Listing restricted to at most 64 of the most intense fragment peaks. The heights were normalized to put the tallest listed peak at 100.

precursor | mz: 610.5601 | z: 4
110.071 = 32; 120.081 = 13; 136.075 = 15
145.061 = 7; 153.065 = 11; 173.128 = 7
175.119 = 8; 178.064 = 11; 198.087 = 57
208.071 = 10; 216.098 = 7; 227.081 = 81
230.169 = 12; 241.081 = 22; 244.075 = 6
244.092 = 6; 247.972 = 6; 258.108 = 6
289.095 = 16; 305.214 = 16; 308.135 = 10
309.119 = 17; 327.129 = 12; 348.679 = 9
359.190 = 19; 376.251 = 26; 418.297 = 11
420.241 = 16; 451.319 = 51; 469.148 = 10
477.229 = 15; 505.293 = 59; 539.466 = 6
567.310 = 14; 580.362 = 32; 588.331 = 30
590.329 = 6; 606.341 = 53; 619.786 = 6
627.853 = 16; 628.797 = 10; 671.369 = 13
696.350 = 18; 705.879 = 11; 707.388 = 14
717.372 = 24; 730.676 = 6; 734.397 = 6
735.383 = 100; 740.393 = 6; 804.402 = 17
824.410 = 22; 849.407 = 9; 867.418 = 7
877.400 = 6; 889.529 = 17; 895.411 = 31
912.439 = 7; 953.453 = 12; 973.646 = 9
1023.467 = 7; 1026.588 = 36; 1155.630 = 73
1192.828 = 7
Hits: {"[+304.2071]-DFEQEMATAASSSSLEK[+304.2071]": 0.90}
Modifications: a TMTpro tag on the N-terminus and a TMTpro tag on K17
Chemical formula: C91[13C]14H169N21[15N]4O38S
Calculated monoisotopic mass: 2438.2132 Da
Mass error: -0.8 ppm
Backbone bonds with an ion: 7 of 16
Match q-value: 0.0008
Cleavage: one end was not made by the enzyme
What each peak is:
110.071 = 32 n/a; 120.081 = 13 immonium F; 136.075 = 15 n/a
145.061 = 7 n/a; 153.065 = 11 n/a; 173.128 = 7 n/a
175.119 = 8 n/a; 178.064 = 11 n/a; 198.087 = 57 n/a
208.071 = 10 n/a; 216.098 = 7 n/a; 227.081 = 81 n/a
230.169 = 12 n/a; 241.081 = 22 n/a; 244.075 = 6 n/a
244.092 = 6 n/a; 247.972 = 6 n/a; 258.108 = 6 n/a
289.095 = 16 n/a; 305.214 = 16 whole tag; 308.135 = 10 n/a
309.119 = 17 n/a; 327.129 = 12 n/a; 348.679 = 9 n/a
359.190 = 19 n/a; 376.251 = 26 n/a; 418.297 = 11 n/a
420.241 = 16 b1; 451.319 = 51 y1; 469.148 = 10 n/a
477.229 = 15 n/a; 505.293 = 59 n/a; 539.466 = 6 n/a
567.310 = 14 b2; 580.362 = 32 y2; 588.331 = 30 n/a
590.329 = 6 n/a; 606.341 = 53 n/a; 619.786 = 6 n/a
627.853 = 16 n/a; 628.797 = 10 n/a; 671.369 = 13 n/a
696.350 = 18 b3; 705.879 = 11 n/a; 707.388 = 14 n/a
717.372 = 24 n/a; 730.676 = 6 n/a; 734.397 = 6 n/a
735.383 = 100 y12-NH3++; 740.393 = 6 n/a; 804.402 = 17 n/a
824.410 = 22 b4; 849.407 = 9 n/a; 867.418 = 7 n/a
877.400 = 6 n/a; 889.529 = 17 n/a; 895.411 = 31 n/a
912.439 = 7 n/a; 953.453 = 12 b5; 973.646 = 9 n/a
1023.467 = 7 n/a; 1026.588 = 36 n/a; 1155.630 = 73 n/a
1192.828 = 7 n/a

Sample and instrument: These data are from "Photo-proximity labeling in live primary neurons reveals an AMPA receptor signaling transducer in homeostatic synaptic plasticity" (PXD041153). Material from Rattus norvegicus was analysed. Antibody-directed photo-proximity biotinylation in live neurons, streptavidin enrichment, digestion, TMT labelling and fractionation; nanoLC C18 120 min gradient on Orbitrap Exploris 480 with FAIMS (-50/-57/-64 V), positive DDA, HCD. Proteins were digested with trypsin. Spectra were acquired on Orbitrap Exploris 480. Peaks come from MaxQuant's processed lists, in which most multiply charged fragments are given as 1+.